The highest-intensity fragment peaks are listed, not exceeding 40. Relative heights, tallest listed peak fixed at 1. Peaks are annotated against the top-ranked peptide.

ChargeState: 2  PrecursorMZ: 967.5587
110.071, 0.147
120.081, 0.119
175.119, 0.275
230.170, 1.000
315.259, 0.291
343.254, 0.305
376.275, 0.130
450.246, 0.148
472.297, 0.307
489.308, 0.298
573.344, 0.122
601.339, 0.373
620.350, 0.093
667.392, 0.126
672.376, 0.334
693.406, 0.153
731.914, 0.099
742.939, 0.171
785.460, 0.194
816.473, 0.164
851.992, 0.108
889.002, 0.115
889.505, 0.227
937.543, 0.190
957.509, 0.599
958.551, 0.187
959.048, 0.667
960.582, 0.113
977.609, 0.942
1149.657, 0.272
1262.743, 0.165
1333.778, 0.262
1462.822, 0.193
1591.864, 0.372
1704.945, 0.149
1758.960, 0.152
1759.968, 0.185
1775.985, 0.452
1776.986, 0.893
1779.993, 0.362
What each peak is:
175.119  y1
450.246  y4
620.350  y6
977.609  y7
489.308  y7^2+
1149.657  y9
1262.743  y10
1333.778  y11
667.392  y11^2+
1462.822  y12
731.914  y12^2+
1591.864  y13
343.254  b1
472.297  b2
601.339  b3
672.376  b4
785.460  b5
957.509  b7
693.406  b9^2+
742.939  b10^2+
816.473  b11^2+
851.992  b12^2+
960.582  y7-NH3
315.259  a1
573.344  a3
958.551  precursor-H2O^2+
959.048  precursor-NH3^2+
120.081  imm(F)
230.170  cleaved tag
Candidate: [TMT6plex]-IEEALGDK[TMT6plex]AVFAGR
Estimated probability: 99%
Monoisotopic mass: 1933.1039 Da | Precursor mass error: -0.5 ppm | Intensity explained: 74% | Source protein: Beta-enolase (Eno3, P21550) | Location: 413-426 | Taxon: Mus musculus | Precursor neutral mass: 1933.103 Da

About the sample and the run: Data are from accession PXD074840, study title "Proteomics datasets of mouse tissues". Taxonomy: Mus musculus. The sample: strain: C57BL/6N; sex: male and female mixed in TMT set. Enzyme used for proteolysis: trypsin. Acquired on Orbitrap Exploris 240 with HCD.